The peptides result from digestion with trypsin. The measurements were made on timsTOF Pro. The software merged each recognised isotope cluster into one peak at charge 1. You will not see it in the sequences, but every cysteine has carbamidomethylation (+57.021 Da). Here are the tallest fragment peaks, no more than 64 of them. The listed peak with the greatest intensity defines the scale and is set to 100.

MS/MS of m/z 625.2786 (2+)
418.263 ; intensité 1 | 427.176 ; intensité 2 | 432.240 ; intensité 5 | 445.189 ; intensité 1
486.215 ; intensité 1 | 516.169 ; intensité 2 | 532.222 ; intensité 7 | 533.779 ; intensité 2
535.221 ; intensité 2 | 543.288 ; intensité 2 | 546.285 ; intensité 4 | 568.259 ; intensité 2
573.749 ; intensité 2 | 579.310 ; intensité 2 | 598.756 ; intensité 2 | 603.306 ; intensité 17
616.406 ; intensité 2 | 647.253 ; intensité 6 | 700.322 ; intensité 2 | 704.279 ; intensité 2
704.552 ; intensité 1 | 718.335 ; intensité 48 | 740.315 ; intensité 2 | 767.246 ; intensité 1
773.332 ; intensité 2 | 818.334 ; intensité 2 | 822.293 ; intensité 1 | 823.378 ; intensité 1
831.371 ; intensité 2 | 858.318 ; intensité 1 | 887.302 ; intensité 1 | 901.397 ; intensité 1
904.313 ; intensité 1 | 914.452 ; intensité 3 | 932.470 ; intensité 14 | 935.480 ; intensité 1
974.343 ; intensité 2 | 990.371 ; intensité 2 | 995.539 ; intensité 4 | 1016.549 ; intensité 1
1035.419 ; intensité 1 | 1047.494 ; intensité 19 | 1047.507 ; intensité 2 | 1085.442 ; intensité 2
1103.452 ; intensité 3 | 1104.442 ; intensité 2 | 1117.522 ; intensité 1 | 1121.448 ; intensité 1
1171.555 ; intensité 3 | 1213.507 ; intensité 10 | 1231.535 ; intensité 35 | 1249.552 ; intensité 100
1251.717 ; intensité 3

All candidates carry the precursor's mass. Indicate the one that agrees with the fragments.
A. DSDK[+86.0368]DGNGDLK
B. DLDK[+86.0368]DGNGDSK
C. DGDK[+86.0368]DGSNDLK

(A)

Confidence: 0.90
Annotated peaks: 432.240 (y4), 546.285 (y5 +N), 603.306 (y6 +G), 718.335 (y7 +D), 932.470 (y8 +K[+86.0368]), 1047.494 (y9 +D), 532.222 (b4), 647.253 (b5 +D), 704.279 (b6 +G), 990.371 (b9 +NGD), 1103.452 (b10 +L), 700.322 (y7-H2O), 914.452 (y8-H2O), 1117.522 (y10-NH3), 858.318 (b8-NH3), 1085.442 (b10-H2O), 1249.552 (parent)